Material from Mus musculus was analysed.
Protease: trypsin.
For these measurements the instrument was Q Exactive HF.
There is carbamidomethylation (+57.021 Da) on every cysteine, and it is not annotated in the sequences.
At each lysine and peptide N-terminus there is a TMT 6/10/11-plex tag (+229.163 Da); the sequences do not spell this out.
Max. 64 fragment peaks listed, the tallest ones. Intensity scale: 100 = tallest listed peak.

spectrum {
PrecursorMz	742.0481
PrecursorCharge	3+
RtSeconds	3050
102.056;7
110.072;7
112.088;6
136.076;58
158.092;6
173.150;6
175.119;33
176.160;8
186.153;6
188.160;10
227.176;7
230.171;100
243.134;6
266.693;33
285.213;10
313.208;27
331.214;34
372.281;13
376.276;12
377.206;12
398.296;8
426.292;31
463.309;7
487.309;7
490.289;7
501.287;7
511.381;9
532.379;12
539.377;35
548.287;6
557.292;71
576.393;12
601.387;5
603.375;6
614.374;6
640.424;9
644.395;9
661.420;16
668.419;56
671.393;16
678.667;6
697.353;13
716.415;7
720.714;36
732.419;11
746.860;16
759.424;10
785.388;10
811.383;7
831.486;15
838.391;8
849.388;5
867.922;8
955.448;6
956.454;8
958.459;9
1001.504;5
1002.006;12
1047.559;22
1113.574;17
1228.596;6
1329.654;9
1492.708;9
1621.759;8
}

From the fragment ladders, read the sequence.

The neutral mass calculated from the precursor m/z 742.0481 and charge 3+ is 2223.122 Da.

y ladder, read from the C-terminal end, beginning with water plus a proton (19.018):
y1 175.119: +156.101 = R
y2 532.379: +357.260 = K(+229.16)
y3 661.420: +129.041 = E
y 1113.574: +452.154 = a gap (residues unknown)
y 1228.596: +115.022 = D
y 1329.654: +101.058 = T
y 1492.708: +163.054 = Y
y 1621.759: +129.051 = E
MH+ - last y ion: 602.37 = a gap (residues unknown)

b series, N-terminal end first, starting from the mass of a proton (1.007):
b1 377.206: +376.199 = M(+15.99) with the terminal +229.16
b2 490.289: +113.083 = L/I
b3 603.375: +113.086 = L/I
b4 732.419: +129.044 = E

Combined: M[Oxidation]LLEYTD[452.154 Da]EKR. These steps give only the mass of each gap. L = Leu or Ile.

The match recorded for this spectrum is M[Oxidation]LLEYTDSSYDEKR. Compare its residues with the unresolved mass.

Gap 452.154 -> SSYD (452.154)
The whole peptide comes to 2223.113 Da, against 2223.122 measured.

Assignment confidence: very strong, 99%
Peaks accounted for: intact tag (230.171); y_7^2 (557.292); immonium Y (136.076); b_4-CH4SO (668.419); precursor-CH4SO^3 (720.714); b_3-CH4SO (539.377); y_3^2 (331.214); y_1 (175.119); y_2^2 (266.693); b_2-CH4SO (426.292); b_7-CH4SO (1047.559); y_7 (1113.574); y_3 (661.420); y_10^2 (746.860); b_5-CH4SO (831.486); b_1 (377.206); y_2 (532.379); b_4 (732.419); y_4-NH3 (759.424); y_10 (1492.708); y_9 (1329.654); y_3-NH3 (644.395); y_12^2 (867.922); y_11 (1621.759); b_2 (490.289); y_11^2 (811.383); immonium E (102.056); LL internal (227.176); EK internal (487.309); y_8 (1228.596); y_1-NH3 (158.092); immonium R-NH3 (112.088); b_3 (603.375); LE internal (243.134); y_7-H2O^2 (548.287)